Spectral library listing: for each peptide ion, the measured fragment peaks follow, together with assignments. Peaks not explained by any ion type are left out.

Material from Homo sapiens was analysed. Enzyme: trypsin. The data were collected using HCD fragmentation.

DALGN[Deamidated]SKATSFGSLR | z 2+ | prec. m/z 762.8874
120.081|6 Imm-F
157.134|4 int(AL-CO)
159.077|26 a2
171.113|3 int(LG)
175.120|17 y1
185.130|3 int(AL)
187.072|55 b2
188.139|3 int(SK-CO)
216.135|19 int(SK)
260.090|5 int(GN[Deamidated]S)
271.179|5 y2-NH3
272.162|5 a3
286.140|13 int(LGN[Deamidated])
287.174|3 int(SKA)
288.206|3 y2
300.156|32 b3
331.163|6 int(N[Deamidated]SK)
357.177|14 b4
373.176|9 int(LGN[Deamidated]S)
375.239|5 y3
388.185|10 int(GN[Deamidated]SK)
432.259|12 y4
472.207|11 b5
475.260|3 y9-NH3^2+
483.772|14 y9^2+
527.289|61 y10^2+
559.242|6 b6
579.330|11 y5
584.802|30 y11^2+
604.316|7 y12-H2O^2+
613.314|72 y12^2+
666.359|28 y6
669.857|84 y13^2+
705.376|34 y14^2+
753.882|36 precursor-H2O^2+
767.406|58 y7
838.445|100 y8
966.538|37 y9
1053.570|48 y10
1168.598|36 y11
1225.621|97 y12
1338.698|11 y13
Match confidence: very high, 99%

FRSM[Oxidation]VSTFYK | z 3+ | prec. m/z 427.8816
120.081|52 Imm-F
129.102|23 y1-H2O
130.086|14 y1-NH3
136.076|27 Imm-Y
147.113|24 y1
187.105|4 b3-H2O^2+
196.107|3 b3^2+
260.620|8 b4-H2O^2+
269.626|32 b4^2+
287.150|18 b2-NH3
292.165|9 y2-H2O
304.176|14 b2
310.176|64 y2
318.145|16 int(STF-H2O)
336.156|6 int(STF)
362.676|13 b6^2+
373.198|8 b3-H2O
391.209|31 b3
406.548|19 precursor-CH4SO^3+
421.879|2 precursor-H2O^3+
457.244|29 y3
474.246|14 b4-CH4SO
535.782|2 y9-CH4SO^2+
538.244|100 b4
558.292|43 y4
567.786|7 y9^2+
573.314|2 b5-CH4SO
609.315|24 a5
627.312|2 y5-H2O
637.312|19 b5
645.323|62 y5
761.396|4 b7-CH4SO
Match confidence: very high, 99%

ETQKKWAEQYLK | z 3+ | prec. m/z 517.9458
129.103|100 y1-H2O
130.087|58 y1-NH3
136.076|32 Imm-Y
147.114|50 y1
159.093|45 Imm-W
173.093|5 int(AE-CO)
201.088|11 int(AE)
203.104|5 a2
213.088|12 b2-H2O
240.099|12 int(EQ-H2O)
242.187|4 y2-H2O
257.163|3 int(QK)
257.199|7 int(KK)
258.110|8 int(EQ)
260.198|18 y2
264.136|6 int(QY-CO)
292.130|4 int(QY)
329.147|13 int(AEQ)
341.147|9 b3-H2O
387.166|4 int(WAE)
392.213|9 b6-H2O^2+
403.163|15 int(EQY-H2O)
405.216|9 int(QYL)
421.175|5 int(EQY)
423.263|17 y3
460.732|5 y7-NH3^2+
469.246|7 y7^2+
511.943|32 precursor-H2O^3+
534.297|20 y4-NH3
551.323|17 y4
556.282|5 b9-H2O^2+
597.340|17 y9^2+
652.366|4 y10-H2O^2+
652.862|7 y10-NH3^2+
662.357|11 y5-H2O
680.364|32 y5
751.402|44 y6
783.425|6 b6-H2O
854.449|3 b7-H2O
919.475|4 y7-H2O
937.481|23 y7
1065.582|8 y8
Match confidence: very high, 99%

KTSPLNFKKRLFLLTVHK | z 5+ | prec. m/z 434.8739
110.073|70 Imm-H
120.082|52 Imm-F
129.103|100 y1-H2O
130.088|28 y1-NH3
147.114|54 y1
242.650|6 y4^2+
266.163|40 y2-H2O
280.169|7 int(SPL-H2O)
284.174|80 y2
298.179|21 int(SPL)
317.184|24 b3
325.189|7 int(PLN)
338.185|19 int(TVH)
383.244|44 y3
414.237|30 b4
431.470|9 precursor-NH3^5+
484.292|67 y4
510.661|24 y12^3+
525.331|8 b13^3+
548.680|24 y13^3+
597.376|15 y5
618.726|62 y15^3+
647.741|8 y16^3+
683.449|6 y11-NH3^2+
691.958|17 y11^2+
692.452|18 y6-H2O
756.982|7 y12-NH3^2+
765.496|14 y12^2+
765.991|17 y12^2+ M+1
822.516|16 y13^2+
Match confidence: very high, 99%